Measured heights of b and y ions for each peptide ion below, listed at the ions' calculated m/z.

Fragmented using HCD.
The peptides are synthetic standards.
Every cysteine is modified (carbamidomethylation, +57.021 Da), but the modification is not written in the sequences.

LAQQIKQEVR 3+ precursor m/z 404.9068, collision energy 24
175.119|2 (y1)
185.128|9 (b2)
274.187|7 (y2)
330.195|3 (y5 2+)
386.737|2 (y6 2+)
403.230|3 (y3)
441.246|2 (b4)
450.767|5 (y7 2+)
514.796|30 (y8 2+)
531.289|7 (y4)
550.315|100 (y9 2+)
659.383|6 (y5)
772.468|4 (y6)
900.526|3 (y7)

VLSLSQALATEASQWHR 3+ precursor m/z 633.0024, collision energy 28
175.119|7 (y1)
213.160|32 (b2)
300.192|8 (b3)
312.178|5 (y2)
498.257|7 (y3)
507.741|2 (y8 2+)
543.260|4 (y9 2+)
599.802|6 (y10 2+)
626.316|5 (y4)
635.320|12 (y11 2+)
699.350|9 (y12 2+)
713.348|9 (y5)
742.866|39 (y13 2+)
784.385|11 (y6)
799.408|13 (y14 2+)
842.924|100 (y15 2+)
899.466|13 (y16 2+)
913.427|9 (y7)
1014.475|17 (y8)
1085.512|21 (y9)
1198.596|9 (y10)
1269.633|5 (y11)

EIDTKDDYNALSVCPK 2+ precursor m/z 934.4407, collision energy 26
147.113|5 (y1)
244.166|65 (y2)
358.161|7 (b3)
404.196|64 (y3)
459.209|9 (b4)
503.265|17 (y4)
587.304|7 (b5)
590.297|49 (y5)
702.330|9 (b6)
703.381|19 (y6)
705.340|22 (y12 2+)
755.864|100 (y13 2+)
774.418|8 (y7)
813.377|58 (y14 2+)
817.357|8 (b7)
869.919|19 (y15 2+)
888.461|18 (y8)
980.421|6 (b8)
1051.524|22 (y9)
1165.501|6 (b10)
1166.551|20 (y10)
1281.578|64 (y11)
1625.748|6 (y14)

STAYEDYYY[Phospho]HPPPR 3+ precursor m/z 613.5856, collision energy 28
175.119|7 (y1)
189.087|20 (b2)
260.124|12 (b3)
272.172|3 (y2)
369.224|16 (y3)
466.277|100 (y4)
586.750|21 (y8 2+)
603.336|15 (y5)
644.263|35 (y9 2+)
708.785|42 (y10 2+)
790.316|44 (y11 2+)
825.835|37 (y12 2+)
1009.429|6 (y7)
1172.492|5 (y8)
1287.519|5 (y9)

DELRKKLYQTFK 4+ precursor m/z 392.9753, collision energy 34
147.113|100 (y1)
147.594|1 (y2 2+)
198.118|6 (y3 2+)
245.077|21 (b2)
294.181|56 (y2)
295.184|9 (b7 3+)
343.679|2 (y5 2+)
349.538|2 (b8 3+)
385.730|6 (b6 2+)
395.229|46 (y3)
404.580|6 (y9 3+)
442.272|56 (b7 2+)
464.269|2 (y7 2+)
485.289|20 (y11 3+)
514.262|3 (b4)
523.287|7 (y4)
523.803|9 (b8 2+)
528.316|1 (y8 2+)
587.833|3 (b9 2+)
606.367|2 (y9 2+)
638.356|3 (b10 2+)
642.357|3 (b5)
686.351|9 (y5)
770.452|2 (b6)
799.435|4 (y6)
883.536|1 (b7)

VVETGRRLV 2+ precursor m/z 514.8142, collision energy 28
199.144|10 (b2)
328.187|2 (b3)
351.224|21 (y6 2+)
387.271|1 (y3)
399.733|8 (b7 2+)
415.746|3 (y7 2+)
456.275|4 (b8 2+)
465.280|100 (y8 2+)
830.484|2 (y7)
929.553|1 (y8)

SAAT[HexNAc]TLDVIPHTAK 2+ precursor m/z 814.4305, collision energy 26
147.113|2 (y1)
159.076|6 (b2)
218.150|5 (y2)
230.114|13 (b3)
319.198|6 (y3)
456.257|2 (y4)
547.814|3 (y10 2+)
553.309|100 (y5)
666.393|22 (y6)
741.378|13 (b13 2+)
765.462|15 (y7)
880.489|37 (y8)
993.573|27 (y9)
1094.620|20 (y10)

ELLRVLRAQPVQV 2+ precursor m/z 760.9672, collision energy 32
243.134|18 (b2)
246.145|42 (y2)
356.218|3 (b3)
440.790|13 (b7 2+)
442.266|52 (y4)
476.309|12 (b8 2+)
512.319|20 (b4)
540.338|35 (b9 2+)
570.325|8 (y5)
583.362|11 (y10 2+)
588.864|5 (b10 2+)
611.388|6 (b5)
638.398|27 (b11 2+)
639.904|12 (y11 2+)
696.446|100 (y12 2+)
702.428|65 (b12 2+)
724.472|11 (b6)
797.463|10 (y7)
880.573|6 (b7)
910.547|16 (y8)
951.610|6 (b8)
1009.615|25 (y9)
1079.668|5 (b9)

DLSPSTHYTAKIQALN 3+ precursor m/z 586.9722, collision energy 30
133.061|60 (y1)
229.118|100 (b2)
246.145|11 (y2)
316.150|26 (b3)
445.241|6 (y4)
579.817|9 (y10 2+)
630.341|6 (y11 2+)
673.857|9 (y12 2+)
722.383|63 (y13 2+)
757.386|23 (b14 2+)
765.899|83 (y14 2+)
858.504|11 (y8)
1021.568|9 (y9)
1158.627|3 (y10)

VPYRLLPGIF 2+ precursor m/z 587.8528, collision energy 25
166.086|73 (y1)
197.128|6 (b2)
279.170|14 (y2)
336.192|2 (y3)
371.734|5 (b6 2+)
420.261|7 (b7 2+)
433.245|100 (y4)
448.771|43 (b8 2+)
505.313|81 (b9 2+)
516.293|3 (b4)
538.319|38 (y9 2+)
546.329|4 (y5)
629.377|4 (b5)
742.461|81 (b6)
815.514|1 (y7)
896.535|48 (b8)
978.577|7 (y8)
1009.619|42 (b9)
1075.630|7 (y9)

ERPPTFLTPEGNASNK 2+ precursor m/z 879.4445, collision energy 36
147.113|30 (y1)
261.156|40 (y2)
286.151|49 (b2)
348.188|43 (y3)
419.225|26 (y4)
471.756|23 (b8 2+)
590.289|36 (y6)
705.854|27 (b13 2+)
728.373|24 (b6)
816.385|50 (y8)
841.457|49 (b7)
942.504|100 (b8)
1168.600|38 (b10)
1225.621|21 (b11)
1339.664|26 (b12)
1410.701|26 (b13)